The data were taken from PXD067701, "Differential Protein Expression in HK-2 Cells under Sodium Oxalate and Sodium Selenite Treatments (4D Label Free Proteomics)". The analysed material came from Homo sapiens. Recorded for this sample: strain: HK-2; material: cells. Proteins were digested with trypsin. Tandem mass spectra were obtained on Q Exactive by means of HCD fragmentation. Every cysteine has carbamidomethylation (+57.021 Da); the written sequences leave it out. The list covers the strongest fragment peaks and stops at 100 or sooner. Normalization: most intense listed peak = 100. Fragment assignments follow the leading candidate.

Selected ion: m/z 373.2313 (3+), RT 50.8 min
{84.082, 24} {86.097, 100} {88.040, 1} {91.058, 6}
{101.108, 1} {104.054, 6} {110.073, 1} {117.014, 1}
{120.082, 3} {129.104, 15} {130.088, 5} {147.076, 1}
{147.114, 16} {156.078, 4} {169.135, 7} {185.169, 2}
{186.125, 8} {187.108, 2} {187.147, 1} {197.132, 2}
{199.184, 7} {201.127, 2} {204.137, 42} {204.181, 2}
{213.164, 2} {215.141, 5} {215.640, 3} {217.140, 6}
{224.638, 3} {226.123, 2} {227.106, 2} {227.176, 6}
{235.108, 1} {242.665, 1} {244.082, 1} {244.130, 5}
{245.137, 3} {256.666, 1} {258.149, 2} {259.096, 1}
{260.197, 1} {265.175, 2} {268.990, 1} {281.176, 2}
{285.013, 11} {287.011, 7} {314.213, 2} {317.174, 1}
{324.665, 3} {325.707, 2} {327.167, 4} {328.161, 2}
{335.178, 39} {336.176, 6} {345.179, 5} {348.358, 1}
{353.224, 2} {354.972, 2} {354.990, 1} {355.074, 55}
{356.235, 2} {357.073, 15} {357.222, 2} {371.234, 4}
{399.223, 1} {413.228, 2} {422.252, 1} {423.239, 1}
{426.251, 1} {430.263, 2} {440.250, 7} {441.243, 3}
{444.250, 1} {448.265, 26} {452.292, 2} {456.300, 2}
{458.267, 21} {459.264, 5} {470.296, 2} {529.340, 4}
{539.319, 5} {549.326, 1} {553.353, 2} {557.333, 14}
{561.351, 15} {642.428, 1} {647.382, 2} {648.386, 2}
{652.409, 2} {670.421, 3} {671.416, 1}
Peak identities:
* 84.082 = imm(K-NH3)
* 86.097 = imm(L/I)
* 88.040 = a1
* 101.108 = imm(K)
* 104.054 = imm(M)
* 129.104 = y1-H2O
* 130.088 = y1-NH3
* 147.114 = y1
* 186.125 = y2-H2O
* 187.108 = y2-NH3
* 187.147 = int. TL-CO
* 197.132 = int. TL-H2O
* 199.184 = int. LL-CO
* 204.137 = y2
* 213.164 = int. LV
* 215.141 = int. TL
* 224.638 = y4(2+)
* 226.123 = b2-H2O
* 227.106 = b2-NH3
* 227.176 = int. LL
* 244.130 = b2
* 281.176 = y5(2+)
* 314.213 = int. TLV
* 327.167 = b3-H2O
* 335.178 = y3
* 345.179 = b3
* 440.250 = b4-H2O
* 441.243 = b4-NH3
* 448.265 = y4
* 458.267 = b4
* 529.340 = a5
* 539.319 = b5-H2O
* 557.333 = b5
* 561.351 = y5
* 642.428 = a6
* 652.409 = b6-H2O
* 670.421 = b6
Suggested sequence: DKTLVLLMGK (99%)
PTMs: none | Chemical formula: C50H92N12O14S | Calculated monoisotopic mass: 1116.6577 Da | Mass error: +12.9 ppm | Bond coverage: 8 of 9 | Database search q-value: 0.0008 | From protein: Profilin-1 (PFN1, P07737) | Position in protein: 107-116 | Taxon: Homo sapiens | Observed mass: 1116.672 Da | Cleavage: one end was not made by the enzyme